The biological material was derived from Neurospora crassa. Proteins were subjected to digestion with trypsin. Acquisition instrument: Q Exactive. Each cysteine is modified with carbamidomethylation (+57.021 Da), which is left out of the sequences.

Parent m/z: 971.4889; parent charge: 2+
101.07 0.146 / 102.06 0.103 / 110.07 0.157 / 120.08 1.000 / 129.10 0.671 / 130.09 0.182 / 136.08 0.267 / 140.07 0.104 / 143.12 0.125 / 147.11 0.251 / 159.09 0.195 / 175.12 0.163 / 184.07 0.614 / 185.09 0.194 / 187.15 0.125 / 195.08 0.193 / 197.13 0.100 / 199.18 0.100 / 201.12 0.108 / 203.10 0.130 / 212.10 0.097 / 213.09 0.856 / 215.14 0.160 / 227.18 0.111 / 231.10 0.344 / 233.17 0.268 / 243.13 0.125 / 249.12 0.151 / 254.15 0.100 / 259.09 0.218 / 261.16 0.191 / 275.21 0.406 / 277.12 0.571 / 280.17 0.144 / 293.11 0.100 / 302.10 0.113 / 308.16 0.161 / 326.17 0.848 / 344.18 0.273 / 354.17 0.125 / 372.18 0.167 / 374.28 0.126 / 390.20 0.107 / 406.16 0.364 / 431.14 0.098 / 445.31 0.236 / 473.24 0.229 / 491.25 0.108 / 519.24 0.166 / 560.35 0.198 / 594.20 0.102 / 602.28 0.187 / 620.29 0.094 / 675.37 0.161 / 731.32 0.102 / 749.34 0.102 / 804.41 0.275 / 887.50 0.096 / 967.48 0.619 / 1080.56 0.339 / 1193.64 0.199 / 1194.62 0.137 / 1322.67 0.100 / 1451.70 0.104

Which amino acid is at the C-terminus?
Lysine [K].

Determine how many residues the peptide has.
Residues: 16.

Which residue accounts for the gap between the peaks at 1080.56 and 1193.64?
Between the peaks lies a gap of 113.08, matching leucine or isoleucine (L/I), for which the residue mass is 113.08.

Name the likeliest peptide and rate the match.
ETLFEELLYEDDAVKK
Conf.: 99%
Not ruled out: none

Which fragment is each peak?
102.06 [a1] | 120.08 [imm(F)] | 129.10 [y1-H2O] | 130.09 [y1-NH3] | 136.08 [imm(Y)] | 147.11 [y1] | 187.15 [int TL-CO] | 197.13 [int TL-H2O] | 199.18 [int LL-CO] | 203.10 [a2] | 213.09 [b2-H2O] | 215.14 [int TL] | 227.18 [int LL] | 231.10 [b2] | 233.17 [int LF-CO] | 243.13 [int EL] | 249.12 [int FE-CO] | 259.09 [int EE] | 261.16 [int LF] | 275.21 [y2] | 277.12 [int FE] | 293.11 [int YE] | 302.10 [int DDA] | 326.17 [b3-H2O] | 344.18 [b3] | 354.17 [int EEL-H2O] | 372.18 [int EEL] | 374.28 [y3] | 390.20 [int LFE] | 406.16 [int FEE] | 431.14 [int EDDA] | 445.31 [y4] | 473.24 [b4-H2O] | 491.25 [b4] | 519.24 [int LFEE] | 560.35 [y5] | 602.28 [b5-H2O] | 620.29 [b5] | 675.37 [y6] | 731.32 [b6-H2O] | 749.34 [b6] | 804.41 [y7] | 967.48 [y8] | 1080.56 [y9] | 1193.64 [y10] | 1322.67 [y11]